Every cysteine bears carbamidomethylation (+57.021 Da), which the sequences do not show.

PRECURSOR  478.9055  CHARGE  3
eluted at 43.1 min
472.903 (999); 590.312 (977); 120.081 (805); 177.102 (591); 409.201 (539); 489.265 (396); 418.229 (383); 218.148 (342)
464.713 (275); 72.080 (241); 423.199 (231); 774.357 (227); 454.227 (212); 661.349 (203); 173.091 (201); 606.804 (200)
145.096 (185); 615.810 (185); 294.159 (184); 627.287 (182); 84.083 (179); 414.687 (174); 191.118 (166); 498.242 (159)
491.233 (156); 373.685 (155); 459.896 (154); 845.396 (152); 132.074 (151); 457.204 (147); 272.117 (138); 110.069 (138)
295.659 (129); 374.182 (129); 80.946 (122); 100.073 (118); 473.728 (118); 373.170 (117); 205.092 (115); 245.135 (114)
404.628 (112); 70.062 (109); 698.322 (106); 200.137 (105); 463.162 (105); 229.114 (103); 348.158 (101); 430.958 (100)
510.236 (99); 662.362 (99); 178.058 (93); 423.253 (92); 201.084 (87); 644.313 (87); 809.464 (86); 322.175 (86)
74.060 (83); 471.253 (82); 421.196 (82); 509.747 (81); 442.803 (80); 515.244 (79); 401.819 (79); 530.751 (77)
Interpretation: GFGHVEFATAEAAK (secure)
PTMs: none | Molecular formula: C65H95N17O20 | Precursor error: +0.5 ppm | Explained intensity: 65% | Backbone bonds with an ion: 11 of 13 | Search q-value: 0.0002 | From protein: RRM domain-containing protein (L484_018090, W9R5T2) | Observed mass: 1433.695 Da | Order not shown by the fragments: G3-V5
Fragment ions:
472.903 (999) = parent-H2O+++; 590.312 (977) = y6; 120.081 (805) = imm. F; 177.102 (591) = a2; 409.201 (539) = unknown; 489.265 (396) = y5; 418.229 (383) = y4; 218.148 (342) = y2
464.713 (275) = b9-H2O++; 72.080 (241) = imm. V; 423.199 (231) = b8++; 774.357 (227) = b7; 454.227 (212) = unknown; 661.349 (203) = y7; 173.091 (201) = int. AT; 606.804 (200) = y12-H2O++
145.096 (185) = y3++; 615.810 (185) = y12++; 294.159 (184) = unknown; 627.287 (182) = b6; 84.083 (179) = unknown; 414.687 (174) = unknown; 191.118 (166) = unknown; 498.242 (159) = b5
491.233 (156) = unknown; 373.685 (155) = unknown; 459.896 (154) = y13+++; 845.396 (152) = b8; 132.074 (151) = unknown; 457.204 (147) = unknown; 272.117 (138) = unknown; 110.069 (138) = imm. H
295.659 (129) = y6++; 374.182 (129) = unknown; 80.946 (122) = unknown; 100.073 (118) = unknown; 473.728 (118) = b9++; 373.170 (117) = int. ATAE; 205.092 (115) = unknown; 245.135 (114) = y5++
404.628 (112) = unknown; 70.062 (109) = unknown; 698.322 (106) = unknown; 200.137 (105) = y2-H2O; 463.162 (105) = unknown; 229.114 (103) = unknown; 348.158 (101) = unknown; 430.958 (100) = unknown
510.236 (99) = unknown; 662.362 (99) = unknown; 178.058 (93) = unknown; 423.253 (92) = unknown; 201.084 (87) = unknown; 644.313 (87) = y7-NH3; 809.464 (86) = unknown; 322.175 (86) = y7-H2O++
74.060 (83) = y1++; 471.253 (82) = y5-H2O; 421.196 (82) = unknown; 509.747 (81) = unknown; 442.803 (80) = unknown; 515.244 (79) = unknown; 401.819 (79) = unknown; 530.751 (77) = unknown

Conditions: The sample derives from Morus alba. Recorded for this sample: material: suspension culture cells; extract: total protein, phenol extraction, tryptic digest; time: 72 h. Protein cleavage by trypsin. The measurements used 6550 iFunnel Q-TOF LC/MS as the mass spectrometer and CID for fragmentation.